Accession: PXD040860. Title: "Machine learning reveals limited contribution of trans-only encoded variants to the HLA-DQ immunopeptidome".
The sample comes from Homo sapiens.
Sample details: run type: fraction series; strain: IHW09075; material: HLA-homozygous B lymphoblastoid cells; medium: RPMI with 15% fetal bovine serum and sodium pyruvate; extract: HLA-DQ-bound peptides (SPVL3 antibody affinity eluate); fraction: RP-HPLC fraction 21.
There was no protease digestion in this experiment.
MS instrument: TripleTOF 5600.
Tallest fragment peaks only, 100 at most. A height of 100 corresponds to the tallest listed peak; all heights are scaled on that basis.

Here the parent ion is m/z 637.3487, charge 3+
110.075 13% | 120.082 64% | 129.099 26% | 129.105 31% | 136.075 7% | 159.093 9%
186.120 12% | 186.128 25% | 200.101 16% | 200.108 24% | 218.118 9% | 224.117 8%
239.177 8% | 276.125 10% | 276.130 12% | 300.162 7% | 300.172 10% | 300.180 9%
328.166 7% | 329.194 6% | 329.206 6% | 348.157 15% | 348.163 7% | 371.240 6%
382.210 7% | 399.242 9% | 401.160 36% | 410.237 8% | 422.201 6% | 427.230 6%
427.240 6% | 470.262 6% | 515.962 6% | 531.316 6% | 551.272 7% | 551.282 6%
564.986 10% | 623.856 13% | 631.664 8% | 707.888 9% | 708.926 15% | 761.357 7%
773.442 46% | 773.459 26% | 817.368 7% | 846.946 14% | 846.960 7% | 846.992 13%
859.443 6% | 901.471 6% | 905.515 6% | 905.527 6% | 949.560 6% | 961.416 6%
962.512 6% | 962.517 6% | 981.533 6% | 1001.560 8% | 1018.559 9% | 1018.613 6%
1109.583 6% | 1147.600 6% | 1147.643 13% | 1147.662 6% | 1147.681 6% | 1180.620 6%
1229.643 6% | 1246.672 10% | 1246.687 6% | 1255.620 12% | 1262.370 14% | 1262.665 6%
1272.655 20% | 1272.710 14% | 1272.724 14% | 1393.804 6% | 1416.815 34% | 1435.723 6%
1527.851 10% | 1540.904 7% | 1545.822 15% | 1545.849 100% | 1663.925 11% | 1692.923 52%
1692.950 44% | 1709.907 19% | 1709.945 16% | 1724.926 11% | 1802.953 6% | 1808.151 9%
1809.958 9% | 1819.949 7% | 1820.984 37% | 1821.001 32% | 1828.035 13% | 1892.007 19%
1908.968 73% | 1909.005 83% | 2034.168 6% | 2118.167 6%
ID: GKNVNAGGHKLGLGLEFQA
P(correct): 0.90
Modified residues: none | Elemental formula: C84H136N26O25 | Theoretical neutral mass: 1909.0170 Da | Error: +3.8 ppm | Cleavages seen: 8 of 18 | Organism: Homo sapiens | Measured neutral mass: 1909.024 Da | Residues whose order the peaks leave open: G1-K2, N5-L13, G14-L15
Matched peaks: 120.082 is immonium F, 186.120 is b2, 200.101 is y2-18, 218.118 is y2, 300.162 is b3, 328.166 is internal NVN, 348.157 is y3-17, 371.240 is a4, 382.210 is b4-17, 399.242 is b4, 623.856 is b13^2+, 631.664 is precursor-17^3+, 708.926 is b15^2+, 773.442 is b16^2+, 846.960 is b17^2+, 1229.643 is b13-17, 1246.687 is b13, 1416.815 is b15, 1527.851 is b16-18, 1545.849 is b16, 1692.923 is b17, 1724.926 is y17, 1802.953 is b18-18, 1820.984 is b18